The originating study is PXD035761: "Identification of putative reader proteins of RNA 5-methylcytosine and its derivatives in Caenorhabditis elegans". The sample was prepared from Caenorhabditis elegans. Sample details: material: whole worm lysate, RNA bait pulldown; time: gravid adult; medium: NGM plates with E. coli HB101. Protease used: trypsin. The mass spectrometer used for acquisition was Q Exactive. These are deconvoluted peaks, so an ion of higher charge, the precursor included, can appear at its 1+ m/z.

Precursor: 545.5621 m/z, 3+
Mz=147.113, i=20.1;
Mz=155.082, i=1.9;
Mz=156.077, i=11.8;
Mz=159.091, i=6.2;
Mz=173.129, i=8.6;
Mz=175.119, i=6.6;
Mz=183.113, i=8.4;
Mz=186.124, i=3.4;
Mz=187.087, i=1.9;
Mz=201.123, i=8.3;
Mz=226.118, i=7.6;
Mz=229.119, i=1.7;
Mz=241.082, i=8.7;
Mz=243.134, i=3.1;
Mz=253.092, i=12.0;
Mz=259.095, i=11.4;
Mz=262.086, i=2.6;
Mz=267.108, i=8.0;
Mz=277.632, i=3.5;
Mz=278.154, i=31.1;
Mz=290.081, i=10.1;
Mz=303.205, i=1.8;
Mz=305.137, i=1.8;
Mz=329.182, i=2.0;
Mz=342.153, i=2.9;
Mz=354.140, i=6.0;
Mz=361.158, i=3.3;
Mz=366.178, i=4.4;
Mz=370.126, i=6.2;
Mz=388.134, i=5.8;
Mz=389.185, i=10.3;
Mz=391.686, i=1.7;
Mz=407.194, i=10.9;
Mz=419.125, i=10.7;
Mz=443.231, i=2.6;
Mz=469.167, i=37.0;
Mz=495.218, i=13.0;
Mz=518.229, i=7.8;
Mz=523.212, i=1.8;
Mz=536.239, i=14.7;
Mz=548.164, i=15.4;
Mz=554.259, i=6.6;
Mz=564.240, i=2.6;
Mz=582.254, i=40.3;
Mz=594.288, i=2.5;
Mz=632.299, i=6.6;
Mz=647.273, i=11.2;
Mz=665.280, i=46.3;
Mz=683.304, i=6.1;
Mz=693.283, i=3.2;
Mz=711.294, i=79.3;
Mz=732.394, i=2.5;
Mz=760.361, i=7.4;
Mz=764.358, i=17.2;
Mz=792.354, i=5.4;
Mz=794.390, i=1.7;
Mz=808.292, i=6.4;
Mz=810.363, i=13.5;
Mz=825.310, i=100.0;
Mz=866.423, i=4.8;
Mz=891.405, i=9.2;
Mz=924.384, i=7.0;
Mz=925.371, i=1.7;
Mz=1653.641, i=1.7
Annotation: {"y1": 147.113, "y2": 278.154, "y3": 407.194, "y4": 536.239, "y5": 665.280, "y6": 825.310, "y7": 924.384, "b3": 354.140, "b4": 469.167, "b5": 582.254, "b6": 711.294, "b7": 810.363, "y3-H2O": 389.185, "y4-H2O": 518.229, "y5-H2O": 647.273, "y6-NH3": 808.292, "b5-H2O": 564.240, "b6-H2O": 693.283, "b7-H2O": 792.354, "a5": 554.259, "a6": 683.304, "internal-DL-CO": 201.123, "internal-DL": 229.119, "internal-EE-H2O": 241.082, "internal-LE": 243.134, "internal-HD": 253.092, "internal-EE": 259.095, "internal-C[Carbamidomethyl]E-CO": 262.086, "internal-EH": 267.108, "internal-C[Carbamidomethyl]E": 290.081, "internal-HDL": 366.178, "internal-EEE-H2O": 370.126, "internal-EEE": 388.134, "internal-C[Carbamidomethyl]EE": 419.125, "internal-EHDL": 495.218, "internal-C[Carbamidomethyl]EEE": 548.164}
Sequence: SEHDLEVC[Carbamidomethyl]EEEMK - 99%
Explained intensity: 82%
Backbone bonds with an ion: 10 of 12
Protein match: Inositol hexakisphosphate and diphosphoinositol-pentakisphosphate kinase (F46F11.1, P91309)
Species: Caenorhabditis elegans
Precursor neutral mass: 1633.664 Da